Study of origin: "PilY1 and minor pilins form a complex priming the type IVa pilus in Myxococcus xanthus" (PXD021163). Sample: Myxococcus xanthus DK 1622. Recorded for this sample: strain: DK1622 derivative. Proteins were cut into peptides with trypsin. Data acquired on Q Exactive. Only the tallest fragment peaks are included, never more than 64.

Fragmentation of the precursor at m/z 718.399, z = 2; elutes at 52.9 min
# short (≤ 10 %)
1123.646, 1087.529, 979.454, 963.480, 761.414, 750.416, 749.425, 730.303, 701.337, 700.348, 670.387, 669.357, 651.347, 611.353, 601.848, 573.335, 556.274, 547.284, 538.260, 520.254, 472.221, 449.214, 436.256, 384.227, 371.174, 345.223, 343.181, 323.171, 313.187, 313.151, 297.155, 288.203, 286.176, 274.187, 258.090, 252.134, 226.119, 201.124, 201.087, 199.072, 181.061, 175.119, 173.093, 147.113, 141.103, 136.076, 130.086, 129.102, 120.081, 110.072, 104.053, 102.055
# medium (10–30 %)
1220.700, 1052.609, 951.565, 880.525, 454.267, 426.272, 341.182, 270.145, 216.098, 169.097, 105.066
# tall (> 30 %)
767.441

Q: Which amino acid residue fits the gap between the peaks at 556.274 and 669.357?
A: A difference of 113.083 is observed; it matches leucine or isoleucine (L/I), residue mass 113.084.

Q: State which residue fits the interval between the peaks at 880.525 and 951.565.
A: The gap comes to 71.040. The residue that fits is alanine (A), residue mass 71.037.

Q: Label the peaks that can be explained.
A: 175.119 y1 +R | 288.203 y2 +I | 573.335 y5 +GVE | 670.387 y6 +P | 767.441 y7 +P | 384.227 y7 2+ | 880.525 y8 +L | 951.565 y9 +A | 1052.609 y10 +T | 1123.646 y11 +A | 1220.700 y12 +P | 216.098 b2 +SQ | 313.151 b3 +P | 556.274 b6 +ATA | 669.357 b7 +L | 749.425 y7-H2O | 750.416 y7-NH3 | 601.848 y12-H2O 2+ | 199.072 b2-NH3 | 538.260 b6-H2O | 651.347 b7-H2O | 141.103 internal PA-CO | 169.097 internal PA | 173.093 internal AT | 226.119 internal QP | 252.134 internal PPG | 270.145 internal PAT | 286.176 internal TAL | 297.155 internal QPA | 341.182 internal PATA | 454.267 internal PATAL | 102.055 imm E

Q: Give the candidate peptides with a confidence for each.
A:
  SQPATALPPGVEIR (very high, 99%)